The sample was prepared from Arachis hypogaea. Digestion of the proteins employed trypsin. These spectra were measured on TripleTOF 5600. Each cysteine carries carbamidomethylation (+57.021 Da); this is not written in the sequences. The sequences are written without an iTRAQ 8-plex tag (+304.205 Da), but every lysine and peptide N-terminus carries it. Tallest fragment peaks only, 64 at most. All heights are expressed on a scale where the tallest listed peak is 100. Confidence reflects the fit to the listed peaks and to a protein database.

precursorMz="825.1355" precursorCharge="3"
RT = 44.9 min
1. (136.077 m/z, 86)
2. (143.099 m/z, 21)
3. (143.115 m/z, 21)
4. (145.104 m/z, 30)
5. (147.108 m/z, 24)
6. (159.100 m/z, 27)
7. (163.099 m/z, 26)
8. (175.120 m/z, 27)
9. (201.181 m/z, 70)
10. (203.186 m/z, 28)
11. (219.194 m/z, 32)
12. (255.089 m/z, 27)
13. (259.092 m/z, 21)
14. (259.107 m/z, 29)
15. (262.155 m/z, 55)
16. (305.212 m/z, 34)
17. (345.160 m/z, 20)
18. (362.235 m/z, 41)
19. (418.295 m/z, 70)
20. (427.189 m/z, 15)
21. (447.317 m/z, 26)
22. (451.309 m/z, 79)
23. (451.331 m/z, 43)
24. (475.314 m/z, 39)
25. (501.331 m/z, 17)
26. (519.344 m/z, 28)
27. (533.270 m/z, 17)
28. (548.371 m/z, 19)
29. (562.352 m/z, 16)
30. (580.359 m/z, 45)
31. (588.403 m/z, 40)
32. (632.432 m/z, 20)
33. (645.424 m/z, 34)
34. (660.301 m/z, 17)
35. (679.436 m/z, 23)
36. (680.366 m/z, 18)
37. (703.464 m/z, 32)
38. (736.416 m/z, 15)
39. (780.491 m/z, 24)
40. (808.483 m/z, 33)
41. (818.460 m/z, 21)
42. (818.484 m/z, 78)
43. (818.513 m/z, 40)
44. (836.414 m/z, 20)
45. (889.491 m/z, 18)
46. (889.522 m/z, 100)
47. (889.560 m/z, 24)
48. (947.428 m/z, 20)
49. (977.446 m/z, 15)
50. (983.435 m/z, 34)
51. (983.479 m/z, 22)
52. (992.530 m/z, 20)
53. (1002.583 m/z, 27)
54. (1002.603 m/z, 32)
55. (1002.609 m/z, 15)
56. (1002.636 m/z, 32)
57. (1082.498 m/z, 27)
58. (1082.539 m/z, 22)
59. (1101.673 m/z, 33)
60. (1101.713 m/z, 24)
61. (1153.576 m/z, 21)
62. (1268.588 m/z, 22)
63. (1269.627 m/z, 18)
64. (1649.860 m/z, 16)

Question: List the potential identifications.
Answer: LTLADALVYACNQGVEK
P(correct): 99%

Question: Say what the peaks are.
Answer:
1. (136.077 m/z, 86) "immonium Y"
2. (143.099 m/z, 21) "unknown"
3. (143.115 m/z, 21) "unknown"
4. (145.104 m/z, 30) "unknown"
5. (147.108 m/z, 24) "unknown"
6. (159.100 m/z, 27) "unknown"
7. (163.099 m/z, 26) "unknown"
8. (175.120 m/z, 27) "unknown"
9. (201.181 m/z, 70) "unknown"
10. (203.186 m/z, 28) "unknown"
11. (219.194 m/z, 32) "unknown"
12. (255.089 m/z, 27) "unknown"
13. (259.092 m/z, 21) "unknown"
14. (259.107 m/z, 29) "unknown"
15. (262.155 m/z, 55) "unknown"
16. (305.212 m/z, 34) "intact tag"
17. (345.160 m/z, 20) "unknown"
18. (362.235 m/z, 41) "unknown"
19. (418.295 m/z, 70) "b1"
20. (427.189 m/z, 15) "unknown"
21. (447.317 m/z, 26) "unknown"
22. (451.309 m/z, 79) "unknown"
23. (451.331 m/z, 43) "unknown"
24. (475.314 m/z, 39) "unknown"
25. (501.331 m/z, 17) "b2-H2O"
26. (519.344 m/z, 28) "b2"
27. (533.270 m/z, 17) "unknown"
28. (548.371 m/z, 19) "unknown"
29. (562.352 m/z, 16) "y2-H2O"
30. (580.359 m/z, 45) "y2"
31. (588.403 m/z, 40) "unknown"
32. (632.432 m/z, 20) "b3"
33. (645.424 m/z, 34) "unknown"
34. (660.301 m/z, 17) "unknown"
35. (679.436 m/z, 23) "y3"
36. (680.366 m/z, 18) "unknown"
37. (703.464 m/z, 32) "b4"
38. (736.416 m/z, 15) "unknown"
39. (780.491 m/z, 24) "unknown"
40. (808.483 m/z, 33) "unknown"
41. (818.460 m/z, 21) "unknown"
42. (818.484 m/z, 78) "b5"
43. (818.513 m/z, 40) "unknown"
44. (836.414 m/z, 20) "unknown"
45. (889.491 m/z, 18) "unknown"
46. (889.522 m/z, 100) "b6"
47. (889.560 m/z, 24) "unknown"
48. (947.428 m/z, 20) "unknown"
49. (977.446 m/z, 15) "unknown"
50. (983.435 m/z, 34) "unknown"
51. (983.479 m/z, 22) "unknown"
52. (992.530 m/z, 20) "unknown"
53. (1002.583 m/z, 27) "unknown"
54. (1002.603 m/z, 32) "unknown"
55. (1002.609 m/z, 15) "b7"
56. (1002.636 m/z, 32) "unknown"
57. (1082.498 m/z, 27) "unknown"
58. (1082.539 m/z, 22) "unknown"
59. (1101.673 m/z, 33) "b8"
60. (1101.713 m/z, 24) "unknown"
61. (1153.576 m/z, 21) "unknown"
62. (1268.588 m/z, 22) "unknown"
63. (1269.627 m/z, 18) "unknown"
64. (1649.860 m/z, 16) "unknown"

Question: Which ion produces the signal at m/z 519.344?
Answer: The ion observed at m/z 519.344 is b2. It represents the first 2 residues (LT), charge 1+.